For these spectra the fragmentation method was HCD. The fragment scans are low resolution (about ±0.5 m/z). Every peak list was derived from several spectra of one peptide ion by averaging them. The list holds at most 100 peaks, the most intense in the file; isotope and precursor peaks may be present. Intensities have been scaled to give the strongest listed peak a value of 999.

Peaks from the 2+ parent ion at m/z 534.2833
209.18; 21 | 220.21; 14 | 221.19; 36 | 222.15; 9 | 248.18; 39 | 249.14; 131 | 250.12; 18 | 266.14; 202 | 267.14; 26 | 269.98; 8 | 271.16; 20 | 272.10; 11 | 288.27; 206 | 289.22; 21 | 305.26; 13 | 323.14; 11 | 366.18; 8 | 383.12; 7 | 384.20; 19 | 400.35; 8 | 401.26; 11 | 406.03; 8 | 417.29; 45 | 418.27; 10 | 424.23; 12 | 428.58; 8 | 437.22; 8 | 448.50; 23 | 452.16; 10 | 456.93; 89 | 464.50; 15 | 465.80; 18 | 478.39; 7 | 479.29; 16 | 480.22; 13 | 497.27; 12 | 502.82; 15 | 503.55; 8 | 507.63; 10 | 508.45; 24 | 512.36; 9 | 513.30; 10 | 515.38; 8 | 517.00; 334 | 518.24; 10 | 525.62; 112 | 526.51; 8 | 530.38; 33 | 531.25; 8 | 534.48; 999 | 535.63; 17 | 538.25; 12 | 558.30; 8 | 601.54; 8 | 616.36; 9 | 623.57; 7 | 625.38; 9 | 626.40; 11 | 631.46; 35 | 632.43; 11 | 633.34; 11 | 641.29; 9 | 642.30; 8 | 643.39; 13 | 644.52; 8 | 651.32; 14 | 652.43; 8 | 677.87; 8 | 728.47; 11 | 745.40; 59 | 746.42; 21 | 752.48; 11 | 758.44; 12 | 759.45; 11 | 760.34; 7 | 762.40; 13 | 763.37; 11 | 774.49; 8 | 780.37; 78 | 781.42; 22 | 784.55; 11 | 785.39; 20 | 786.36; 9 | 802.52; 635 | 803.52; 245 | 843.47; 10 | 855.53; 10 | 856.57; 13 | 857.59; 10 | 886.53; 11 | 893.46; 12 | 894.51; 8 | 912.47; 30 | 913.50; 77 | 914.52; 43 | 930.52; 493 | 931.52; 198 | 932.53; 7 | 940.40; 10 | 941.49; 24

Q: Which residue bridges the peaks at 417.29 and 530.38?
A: Taking the difference yields 113.09, in agreement with leucine or isoleucine (L/I), residue mass 113.08.

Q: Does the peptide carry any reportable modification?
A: None.

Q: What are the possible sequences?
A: HQGNTIEIR
Assignment confidence: 0.99

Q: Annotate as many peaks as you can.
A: y7 at 802.52; y8 at 930.52; y7 iso1 at 803.52; y2 at 288.27; b2 at 266.14; y8 iso1 at 931.52; b2-NH3 at 249.14; p-H2O 2+ at 525.62; y8-H2O 2+ at 456.93; b7 at 780.37; y8-NH3 at 913.50; y6 at 745.40; y3 at 417.29; y8-NH3 iso1 at 914.52; b2-H2O at 248.18; y5 at 631.46; y4 at 530.38; y8-H2O at 912.47; b7 iso1 at 781.42; y6 iso1 at 746.42; y7-NH3 at 785.39; y2-NH3 at 271.16; y8 2+ at 465.80; b6 at 651.32; b3-H2O at 305.26; b7-H2O at 762.40; y5 iso1 at 632.43; y3 iso1 at 418.27; y7-NH3 iso1 at 786.36; y4 iso1 at 531.25

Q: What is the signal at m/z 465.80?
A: The peak at m/z 465.80 belongs to y8 2+, i.e. the last 8 residues (QGNTIEIR), charge 2+.